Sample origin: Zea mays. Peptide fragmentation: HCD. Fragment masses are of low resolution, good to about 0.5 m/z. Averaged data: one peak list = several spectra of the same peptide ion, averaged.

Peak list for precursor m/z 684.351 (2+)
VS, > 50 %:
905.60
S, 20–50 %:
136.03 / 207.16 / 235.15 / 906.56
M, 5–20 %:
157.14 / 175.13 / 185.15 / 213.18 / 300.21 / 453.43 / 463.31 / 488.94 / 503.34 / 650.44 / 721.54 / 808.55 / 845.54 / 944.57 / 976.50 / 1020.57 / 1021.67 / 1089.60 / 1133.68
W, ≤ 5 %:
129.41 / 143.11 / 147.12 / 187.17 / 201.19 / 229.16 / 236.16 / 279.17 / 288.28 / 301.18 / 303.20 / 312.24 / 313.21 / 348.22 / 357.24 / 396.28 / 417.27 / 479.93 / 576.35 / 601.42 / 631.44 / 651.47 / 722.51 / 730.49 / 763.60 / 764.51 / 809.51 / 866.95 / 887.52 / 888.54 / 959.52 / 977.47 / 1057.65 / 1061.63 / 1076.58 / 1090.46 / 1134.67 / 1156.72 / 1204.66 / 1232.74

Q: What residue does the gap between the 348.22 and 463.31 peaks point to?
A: The match is aspartate (D): gap 115.09, residue mass 115.03.

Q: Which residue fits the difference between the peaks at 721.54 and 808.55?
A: A gap of 87.01 fits serine (S), residue mass 87.03.

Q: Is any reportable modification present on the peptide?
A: Modifications to report: none.

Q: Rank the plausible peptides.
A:
1) YALDPSAFTNLR	99%

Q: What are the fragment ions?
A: 157.14 -> y1-H2O+; 175.13 -> y1+; 207.16 -> a2+; 235.15 -> b2+; 288.28 -> y2+; 348.22 -> b3+; 453.43 -> y8++; 463.31 -> b4+; 503.34 -> y4+; 650.44 -> y5+; 651.47 -> y5+ isotope; 721.54 -> y6+; 722.51 -> y6+ isotope; 808.55 -> y7+; 809.51 -> y7+ isotope; 887.52 -> y8-H2O+; 888.54 -> y8-NH3+; 905.60 -> y8+; 906.56 -> y8+ isotope; 1020.57 -> y9+; 1021.67 -> y9+ isotope; 1133.68 -> y10+; 1134.67 -> y10+ isotope; 1204.66 -> y11+

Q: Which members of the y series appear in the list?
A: y1, y2, y4, y5, y6, y7, y8, y9, y10 and y11.

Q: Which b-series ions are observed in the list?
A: b2, b3 and b4.

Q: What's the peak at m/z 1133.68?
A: Ion: y10+. m/z: 1133.68. Corresponds to the last 10 residues (LDPSAFTNLR), charge 1+.